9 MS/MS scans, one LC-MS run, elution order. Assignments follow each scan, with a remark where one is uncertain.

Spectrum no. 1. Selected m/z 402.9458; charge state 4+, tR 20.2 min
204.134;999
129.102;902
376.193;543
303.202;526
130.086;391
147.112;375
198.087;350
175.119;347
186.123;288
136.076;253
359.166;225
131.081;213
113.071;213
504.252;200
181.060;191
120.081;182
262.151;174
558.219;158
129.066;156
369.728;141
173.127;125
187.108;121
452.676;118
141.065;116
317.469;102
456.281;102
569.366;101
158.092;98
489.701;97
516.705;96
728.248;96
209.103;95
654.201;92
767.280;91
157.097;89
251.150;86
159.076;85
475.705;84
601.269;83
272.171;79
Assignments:
- y1, 147.11
- y2, 204.13
- y3, 303.20
- b6, 728.25
- b8(2+), 489.70
- y1-H2O, 129.10
- y1-NH3, 130.09
- y2-H2O, 186.12
- y2-NH3, 187.11
Top candidate: [+27.9949]-MC[+57.0215]GVDHIHAGTVVGK, probability 0.40

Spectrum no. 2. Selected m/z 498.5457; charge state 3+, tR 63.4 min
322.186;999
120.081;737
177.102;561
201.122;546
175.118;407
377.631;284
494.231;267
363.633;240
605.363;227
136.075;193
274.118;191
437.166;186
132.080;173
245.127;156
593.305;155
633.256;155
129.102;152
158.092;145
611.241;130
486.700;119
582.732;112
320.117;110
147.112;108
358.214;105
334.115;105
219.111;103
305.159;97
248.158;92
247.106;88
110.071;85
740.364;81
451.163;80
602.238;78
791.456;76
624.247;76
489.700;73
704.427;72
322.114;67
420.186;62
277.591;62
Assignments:
- y1, 175.12
- y2, 322.19
- y3(2+), 219.11
- y4, 494.23
- y5, 593.31
- y6, 740.36
- y10(2+), 582.73
- y11(2+), 633.26
- y1-NH3, 158.09
- y2-NH3, 305.16
- y3-NH3, 420.19
- y11-H2O(2+), 624.25
- a2, 201.12
- Imm-F, 120.08
Top candidate: DLTGEAEFVGDFR with a calcium ion in place of two protons (+37.947 Da); the site is not settled, probability 0.90

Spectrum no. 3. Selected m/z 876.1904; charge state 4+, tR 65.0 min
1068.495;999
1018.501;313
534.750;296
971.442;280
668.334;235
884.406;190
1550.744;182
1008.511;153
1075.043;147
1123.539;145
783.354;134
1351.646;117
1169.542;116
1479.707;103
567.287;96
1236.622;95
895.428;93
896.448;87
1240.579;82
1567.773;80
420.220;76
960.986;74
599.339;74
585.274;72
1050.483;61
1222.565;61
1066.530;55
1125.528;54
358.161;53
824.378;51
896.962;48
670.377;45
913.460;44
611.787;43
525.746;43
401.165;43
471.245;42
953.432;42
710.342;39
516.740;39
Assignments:
- y4, 420.22
- y5, 567.29
- y6, 668.33
- y8, 884.41
- y9, 971.44
- y10, 1068.50
- y10(2+), 534.75
- y11, 1169.54
- y11(2+), 585.27
- y12, 1240.58
- b6, 710.34
- b8, 895.43
- b9, 1008.51
- b10, 1123.54
- b11, 1236.62
- b12, 1351.65
- b13, 1479.71
- b14, 1550.74
- b17(2+), 960.99
- b18(2+), 1018.50
- b19(2+), 1075.04
- y9-H2O, 953.43
- y10-H2O, 1050.48
- y10-H2O(2+), 525.75
- y12-H2O, 1222.57
- y12-H2O(2+), 611.79
- b19-NH3(2+), 1066.53
- int IED, 358.16
- int PSTD, 401.17
- int IEDL, 471.25
Top candidate: TVVTDH[+57.0215]NAIDLDQAKIEDLLATPSTDTFSSAR, probability 0.30; or [+57.0215]-TVVTDHNAIDLDQAKIEDLLATPSTDTFSSAR, probability 0.25; or TVVTD[+57.0215]HNAIDLDQAKIEDLLATPSTDTFSSAR, probability 0.15
Same sequence; the site is what is uncertain.

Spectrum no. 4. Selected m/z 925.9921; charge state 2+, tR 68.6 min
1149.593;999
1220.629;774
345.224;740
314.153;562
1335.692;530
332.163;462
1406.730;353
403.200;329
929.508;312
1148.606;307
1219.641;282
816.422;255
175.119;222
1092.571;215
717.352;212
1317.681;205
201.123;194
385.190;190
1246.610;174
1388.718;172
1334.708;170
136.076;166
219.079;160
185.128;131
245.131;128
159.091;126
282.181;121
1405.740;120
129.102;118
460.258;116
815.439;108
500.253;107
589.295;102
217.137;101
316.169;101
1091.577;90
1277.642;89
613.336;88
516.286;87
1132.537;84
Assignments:
- y1, 175.12
- y3, 345.22
- y5, 589.30
- y6, 717.35
- y7, 816.42
- y8, 929.51
- y9, 1092.57
- y10, 1149.59
- y11, 1220.63
- b2, 201.12
- b6-H2O, 613.34
- int LA, 185.13
- int M[+15.9949]LA, 332.16
- Imm-Y, 136.08
Top candidate: ISM[+15.9949]LAVAGYLVQEN[+0.9840]GIR, probability 0.98

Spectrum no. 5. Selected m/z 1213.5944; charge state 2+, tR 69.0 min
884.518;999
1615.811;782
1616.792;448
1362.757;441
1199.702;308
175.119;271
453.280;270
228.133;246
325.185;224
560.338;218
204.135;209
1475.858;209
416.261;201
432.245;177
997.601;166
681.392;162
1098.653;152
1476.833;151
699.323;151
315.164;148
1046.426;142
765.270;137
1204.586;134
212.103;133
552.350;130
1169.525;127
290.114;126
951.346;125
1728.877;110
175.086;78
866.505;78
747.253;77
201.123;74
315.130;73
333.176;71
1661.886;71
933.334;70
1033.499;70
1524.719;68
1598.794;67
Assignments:
- y2, 204.14
- y3, 333.18
- y4, 432.25
- y5, 560.34
- y8, 884.52
- y9, 997.60
- y10, 1098.65
- y11, 1199.70
- y12, 1362.76
- y13, 1475.86
- b7, 765.27
- b8, 951.35
- y3-H2O, 315.16
- y8-H2O, 866.51
- b4-H2O, 315.13
- b7-H2O, 747.25
- b8-H2O, 933.33
- b9-H2O, 1046.43
- precursor-H2O(2+), 1204.59
- int PN, 212.10
- int NL, 228.13
- int SW[+15.9949], 290.11
- int LPN, 325.19
- int PNLK, 453.28
- int PNLKV, 552.35
- int PNLKVE, 681.39
Top candidate: SGTSW[+15.9949]DDWLYTTLPNLKVEGK, probability 0.70

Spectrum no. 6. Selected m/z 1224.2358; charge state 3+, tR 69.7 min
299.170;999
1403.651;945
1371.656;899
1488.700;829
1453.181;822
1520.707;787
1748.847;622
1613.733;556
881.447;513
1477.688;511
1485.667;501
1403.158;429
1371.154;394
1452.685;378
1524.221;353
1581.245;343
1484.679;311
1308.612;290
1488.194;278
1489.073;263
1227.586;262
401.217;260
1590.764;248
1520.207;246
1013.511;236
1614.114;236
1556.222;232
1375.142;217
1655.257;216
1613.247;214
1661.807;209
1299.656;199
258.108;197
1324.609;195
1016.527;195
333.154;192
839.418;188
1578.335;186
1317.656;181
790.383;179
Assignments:
- y7, 881.45
- y13(2+), 790.38
- y17(2+), 1013.51
- y22(2+), 1324.61
- y23(2+), 1375.14
- y24(2+), 1403.65
- y26(2+), 1520.71
- y27(2+), 1556.22
- y28(2+), 1613.25
- b3, 299.17
- y14-NH3, 1661.81
- y24-CH4SO(2+), 1371.66
- y26-CH4SO(2+), 1488.70
- y27-CH4SO(2+), 1524.22
- y28-CH4SO(2+), 1581.25
Top candidate: INAFNAAYGTESC[+57.0215]VM[+15.9949]SFIVN[+0.9840]RPSNEPGFYLER, probability 0.30; or INAFNAAYGTESC[+57.0215]VM[+15.9949]SFIVNRPSN[+0.9840]EPGFYLER, probability 0.10
Same sequence; the site is what is uncertain.

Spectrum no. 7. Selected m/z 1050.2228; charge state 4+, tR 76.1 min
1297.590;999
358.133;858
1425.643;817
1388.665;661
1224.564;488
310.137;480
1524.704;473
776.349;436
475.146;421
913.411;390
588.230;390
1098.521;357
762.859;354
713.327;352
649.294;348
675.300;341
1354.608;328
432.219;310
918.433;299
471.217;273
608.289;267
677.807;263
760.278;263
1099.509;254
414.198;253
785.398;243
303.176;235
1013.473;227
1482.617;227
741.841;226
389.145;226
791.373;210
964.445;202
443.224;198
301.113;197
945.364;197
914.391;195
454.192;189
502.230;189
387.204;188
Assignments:
- y2, 303.18
- y3, 432.22
- y6, 675.30
- y7, 776.35
- y8, 913.41
- y11, 1297.59
- y11(2+), 649.29
- y13, 1425.64
- y13(2+), 713.33
- y14, 1524.70
- y14(2+), 762.86
- y18(2+), 1013.47
- y20(2+), 1098.52
- b4, 358.13
- b5, 471.22
- b9, 945.36
- a5, 443.22
- int C[+57.0215]LI, 387.20
- int LDC[+57.0215], 389.15
- int PM[+15.9949]DD, 475.15
- int LDC[+57.0215]L, 502.23
- int PM[+15.9949]DDI, 588.23
Top candidate: [+57.0215]-AGGDLPM[+15.9949]DDIGDATNEEVEGLDC[+57.0215]LIVGAPTWHTGADEQR, probability 0.25; or AGGD[+57.0215]LPM[+15.9949]DDIGDATNEEVEGLDC[+57.0215]LIVGAPTWHTGADEQR, probability 0.05
Same sequence; the site is what is uncertain.

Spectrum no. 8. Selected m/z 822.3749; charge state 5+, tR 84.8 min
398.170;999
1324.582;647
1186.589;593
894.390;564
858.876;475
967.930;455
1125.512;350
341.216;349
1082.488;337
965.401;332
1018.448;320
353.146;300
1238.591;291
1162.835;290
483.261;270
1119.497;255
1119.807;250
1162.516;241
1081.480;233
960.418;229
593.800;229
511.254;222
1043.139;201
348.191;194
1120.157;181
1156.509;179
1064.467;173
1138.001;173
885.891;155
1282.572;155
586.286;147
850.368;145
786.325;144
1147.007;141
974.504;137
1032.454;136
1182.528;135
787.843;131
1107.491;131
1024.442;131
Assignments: no assignments
Top candidate: none found

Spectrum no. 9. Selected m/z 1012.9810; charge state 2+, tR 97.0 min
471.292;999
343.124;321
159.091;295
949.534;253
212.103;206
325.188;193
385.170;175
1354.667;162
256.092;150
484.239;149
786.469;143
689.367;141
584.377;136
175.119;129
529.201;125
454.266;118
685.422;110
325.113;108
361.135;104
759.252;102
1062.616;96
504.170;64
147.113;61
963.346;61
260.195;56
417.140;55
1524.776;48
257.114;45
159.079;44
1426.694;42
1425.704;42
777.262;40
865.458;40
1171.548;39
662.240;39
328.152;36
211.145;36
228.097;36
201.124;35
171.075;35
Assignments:
- y1, 147.11
- y2, 260.20
- y4, 471.29
- y5, 584.38
- y6, 685.42
- y7, 786.47
- y8, 949.53
- y9, 1062.62
- b4, 361.14
- b6, 662.24
- b7, 777.26
- b8, 963.35
- y4-NH3, 454.27
- b3-H2O, 256.09
- b4-H2O, 343.12
- b5-H2O, 529.20
- b7-H2O, 759.25
- int LP, 211.15
- int PN, 212.10
- int LPN, 325.19
- int WDD, 417.14
- int SWDD, 504.17
- Imm-W, 159.09
Top candidate: [+27.9949]-SGTSWDDWLYTTLPNLK, probability 0.80

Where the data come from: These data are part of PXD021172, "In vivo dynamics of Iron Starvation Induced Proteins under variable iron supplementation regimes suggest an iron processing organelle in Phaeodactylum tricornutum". Sample from Phaeodactylum tricornutum. The sample: material: cells. The digesting enzyme was trypsin. Instrument = Q Exactive Plus.